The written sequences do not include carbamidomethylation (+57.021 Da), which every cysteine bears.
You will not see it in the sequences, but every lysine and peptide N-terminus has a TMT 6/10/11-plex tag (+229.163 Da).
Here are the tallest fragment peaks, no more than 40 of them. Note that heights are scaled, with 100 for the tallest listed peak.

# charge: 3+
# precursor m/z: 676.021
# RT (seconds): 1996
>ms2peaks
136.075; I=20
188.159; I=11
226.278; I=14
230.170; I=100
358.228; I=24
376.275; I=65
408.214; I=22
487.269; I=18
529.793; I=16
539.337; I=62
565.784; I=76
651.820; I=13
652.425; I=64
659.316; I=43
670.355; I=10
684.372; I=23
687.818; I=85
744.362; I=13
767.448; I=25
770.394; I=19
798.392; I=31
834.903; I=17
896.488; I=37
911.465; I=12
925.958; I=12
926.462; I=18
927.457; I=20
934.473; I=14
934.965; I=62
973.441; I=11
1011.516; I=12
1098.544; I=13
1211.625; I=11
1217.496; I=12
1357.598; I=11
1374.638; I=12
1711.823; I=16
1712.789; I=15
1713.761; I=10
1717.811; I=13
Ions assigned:
376.275	y1 +K
539.337	y2 +Y
652.425	y3 +L
767.448	y4 +D
896.488	y5 +E
1011.516	y6 +D
1098.544	y7 +S
1211.625	y8 +L
684.372	y9(2+) +R
770.394	y11(2+) +GD
834.903	y12(2+) +E
358.228	b1 +Q
487.269	b2 +E
659.316	b4 +GD
408.214	b5(2+) +R
565.784	b8(2+) +LSD
1374.638	b10 +ED
687.818	b10(2+)
744.362	b11(2+) +L
798.392	b5-NH3
911.465	b6-NH3
1357.598	b10-NH3
136.075	imm Y
230.170	intact tag
First choice: QEGDRLSDEDLYK
Estimated probability: 99%
Chemical formula: C81[13C]8H142N20[15N]2O31
Monoisotopic mass: 2025.0420 Da
Cleavages seen: 11 of 12
Organism: Homo sapiens
Neutral mass: 2025.041 Da
Residues the ladder does not order: G3-D4

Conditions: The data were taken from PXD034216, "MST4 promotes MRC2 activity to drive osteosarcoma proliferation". The sample material stems from Homo sapiens. Conditions of this sample: strain: SaOS-2; material: osteosarcoma cells; tmt mix: MST4 overexpression and empty vector control, three replicates each. The protein sample was treated with trypsin for digestion. The peptide ions were fragmented by HCD; the mass spectrometer was Orbitrap Fusion.